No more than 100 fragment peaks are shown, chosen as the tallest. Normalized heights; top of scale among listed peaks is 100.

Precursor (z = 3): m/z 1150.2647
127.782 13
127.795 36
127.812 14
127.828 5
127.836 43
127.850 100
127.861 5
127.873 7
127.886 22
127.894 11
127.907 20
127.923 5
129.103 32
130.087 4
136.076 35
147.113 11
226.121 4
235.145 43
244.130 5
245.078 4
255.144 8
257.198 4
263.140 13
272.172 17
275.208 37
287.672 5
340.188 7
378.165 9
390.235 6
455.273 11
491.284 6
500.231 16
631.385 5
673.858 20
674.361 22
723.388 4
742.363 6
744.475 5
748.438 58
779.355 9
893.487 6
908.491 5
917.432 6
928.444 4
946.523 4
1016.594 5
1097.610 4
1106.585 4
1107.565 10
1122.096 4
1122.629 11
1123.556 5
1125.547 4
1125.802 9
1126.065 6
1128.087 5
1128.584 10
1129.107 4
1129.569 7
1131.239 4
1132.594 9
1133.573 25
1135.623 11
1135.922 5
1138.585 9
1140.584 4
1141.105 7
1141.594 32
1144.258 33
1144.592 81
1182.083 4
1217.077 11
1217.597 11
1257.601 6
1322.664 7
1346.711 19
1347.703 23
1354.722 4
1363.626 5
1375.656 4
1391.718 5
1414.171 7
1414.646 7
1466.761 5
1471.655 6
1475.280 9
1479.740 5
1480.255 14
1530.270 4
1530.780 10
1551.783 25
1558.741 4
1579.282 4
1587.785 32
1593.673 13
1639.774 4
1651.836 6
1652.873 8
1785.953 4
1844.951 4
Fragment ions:
129.103 → y1-18
130.087 → y1-17
136.076 → imm Y
147.113 → y1
257.198 → y2-18
275.208 → y2
390.235 → y3
491.284 → y4
500.231 → b4
742.363 → b6
779.355 → b13(2+)
917.432 → b15(2+)
928.444 → b7
1016.594 → y9
1144.258 → p-18(3+)
1144.592 → p-17(3+)
1217.077 → b20(2+)
1257.601 → b10
1466.761 → y25-17(2+)
1475.280 → y25(2+)
1479.740 → b25(2+)
1530.270 → b26(2+)
1530.780 → b26(2+) iso1
1579.282 → b27-17(2+)
1587.785 → b27(2+)
1651.836 → b28(2+)
Leading candidate: RPMDIEWSIENGEIYMLQARPITTLTDKK
Match confidence: 0.90
Alternative assignments: none close
Mods: none
Elemental formula: C152H246N40O47S2
Intensity explained: 30%
From protein: Phosphoenolpyruvate synthase (ppsA, Q6LY97)
Residues whose order the peaks leave open: R1-D4, I5-E6, S8-E10, N11-E13, I14-Y15, M16-R20, P21-L25

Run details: Species listed for the study: Nitratidesulfovibrio vulgaris str. Hildenborough and Methanococcus maripaludis S2. Sample details: treatment: monoculture; material: whole cells; medium: CCMA medium, anaerobic, 37 °C; time: stationary phase. The digestion used trypsin. Spectra from Orbitrap Exploris 480, fragmentation method HCD.